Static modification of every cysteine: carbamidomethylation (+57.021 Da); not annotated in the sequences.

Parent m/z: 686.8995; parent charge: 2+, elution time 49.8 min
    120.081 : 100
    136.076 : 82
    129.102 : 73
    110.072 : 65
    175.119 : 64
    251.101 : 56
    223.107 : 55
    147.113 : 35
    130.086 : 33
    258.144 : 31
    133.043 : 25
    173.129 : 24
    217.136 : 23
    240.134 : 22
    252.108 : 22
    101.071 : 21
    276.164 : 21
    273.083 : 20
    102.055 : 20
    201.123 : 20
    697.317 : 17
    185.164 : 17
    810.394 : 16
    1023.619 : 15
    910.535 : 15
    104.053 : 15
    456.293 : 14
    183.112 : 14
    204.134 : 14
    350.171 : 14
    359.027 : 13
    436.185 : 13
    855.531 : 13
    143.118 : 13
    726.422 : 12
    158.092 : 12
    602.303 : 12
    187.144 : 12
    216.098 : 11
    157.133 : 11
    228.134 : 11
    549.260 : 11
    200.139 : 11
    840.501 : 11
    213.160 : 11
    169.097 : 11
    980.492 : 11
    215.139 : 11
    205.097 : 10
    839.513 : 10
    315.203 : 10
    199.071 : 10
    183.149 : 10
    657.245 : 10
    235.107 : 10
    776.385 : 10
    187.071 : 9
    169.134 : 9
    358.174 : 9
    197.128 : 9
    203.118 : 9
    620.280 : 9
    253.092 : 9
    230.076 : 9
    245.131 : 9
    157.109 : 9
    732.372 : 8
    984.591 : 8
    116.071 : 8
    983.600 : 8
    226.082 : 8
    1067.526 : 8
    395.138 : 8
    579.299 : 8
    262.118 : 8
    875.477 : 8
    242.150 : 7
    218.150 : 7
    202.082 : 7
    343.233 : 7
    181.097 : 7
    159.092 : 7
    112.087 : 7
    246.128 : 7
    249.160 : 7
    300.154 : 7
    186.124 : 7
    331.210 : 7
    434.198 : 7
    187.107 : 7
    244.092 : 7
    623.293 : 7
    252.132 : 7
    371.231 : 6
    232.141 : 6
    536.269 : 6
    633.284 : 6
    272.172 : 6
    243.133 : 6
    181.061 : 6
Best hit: SYVLALGRPTPAK (confidence 0.99)
Mods: none | Elemental formula: C63H105N17O17 | Matched intensity: 29% | Bond coverage: 8 of 12 | Protein's organism: Homo sapiens | Neutral mass: 1371.784 Da | Order taken from the database: S1-Y2, G7-T10
Peak labels: immonium R-NH3 = 112.087, y1-H2O = 129.102, y1-NH3 = 130.086, immonium Y = 136.076, y1 = 147.113, y2-H2O = 200.139, y2-NH3 = 201.123, y2 = 218.150, a2 = 223.107, int(ALG) = 242.150, b2 = 251.101, y3 = 315.203, b3 = 350.171, y7 = 726.422, y8 = 839.513, y9 = 910.535, y10 = 1023.619

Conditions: Origin (species): Homo sapiens. Conditions of this sample: strain: MO3.13 oligodendroglial cell line; material: cells; treatment: untreated control; medium: DMEM high glucose with 10% FBS. Enzyme: trypsin. Instrument: Q Exactive, HCD.